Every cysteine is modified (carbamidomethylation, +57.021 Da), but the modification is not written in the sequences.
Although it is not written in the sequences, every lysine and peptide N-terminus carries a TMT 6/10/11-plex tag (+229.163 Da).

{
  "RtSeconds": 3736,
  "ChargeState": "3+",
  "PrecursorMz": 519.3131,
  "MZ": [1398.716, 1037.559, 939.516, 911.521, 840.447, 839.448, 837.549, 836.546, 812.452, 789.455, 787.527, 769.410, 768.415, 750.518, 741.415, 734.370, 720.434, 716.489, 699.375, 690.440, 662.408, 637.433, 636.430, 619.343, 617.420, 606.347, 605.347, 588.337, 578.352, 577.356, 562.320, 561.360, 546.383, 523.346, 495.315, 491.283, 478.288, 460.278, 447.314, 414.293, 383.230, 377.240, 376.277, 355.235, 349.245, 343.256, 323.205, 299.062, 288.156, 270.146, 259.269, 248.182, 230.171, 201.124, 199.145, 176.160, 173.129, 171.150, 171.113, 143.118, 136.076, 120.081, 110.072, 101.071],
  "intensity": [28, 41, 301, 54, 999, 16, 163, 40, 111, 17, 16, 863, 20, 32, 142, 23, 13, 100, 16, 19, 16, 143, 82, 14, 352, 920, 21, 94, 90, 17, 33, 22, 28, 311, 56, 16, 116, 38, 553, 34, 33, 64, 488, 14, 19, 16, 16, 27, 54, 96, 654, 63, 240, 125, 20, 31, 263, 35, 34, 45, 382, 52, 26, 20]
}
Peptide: FTQYAVVAAK 98%
Monoisotopic mass: 1554.9176 Da | Share of listed intensity explained: 70% | Protein's organism: Bacillus subtilis
Fragment annotation: 840.447 = b5; 606.347 = b3; 769.410 = b4; 447.314 = y2; 376.277 = y1; 136.076 = imm Y; 617.420 = y4; 939.516 = b6; 230.171 = intact tag; 741.415 = a4; 478.288 = b2; 812.452 = a5; 716.489 = y5; 588.337 = b3-18; 578.352 = a3; 377.240 = b1; 911.521 = a6; 120.081 = imm F; 143.118 = int. AV-28; 460.278 = b2-18; 171.150 = int. VV-28; 171.113 = int. AV; 101.071 = imm Q; 199.145 = int. VV; 349.245 = a1; 787.527 = y6

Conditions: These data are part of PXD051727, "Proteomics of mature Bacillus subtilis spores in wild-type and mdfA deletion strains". Organism of origin: Bacillus subtilis PY79. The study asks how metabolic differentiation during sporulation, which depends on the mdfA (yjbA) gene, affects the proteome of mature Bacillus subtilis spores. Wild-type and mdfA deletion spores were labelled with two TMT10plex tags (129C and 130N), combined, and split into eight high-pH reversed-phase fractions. Recorded for this sample: strain: PY79; material: mature spores; extract: high pH reversed-phase peptide fraction; fraction: 6. Cleaved with trypsin. The experiment used Orbitrap Fusion as its mass spectrometer.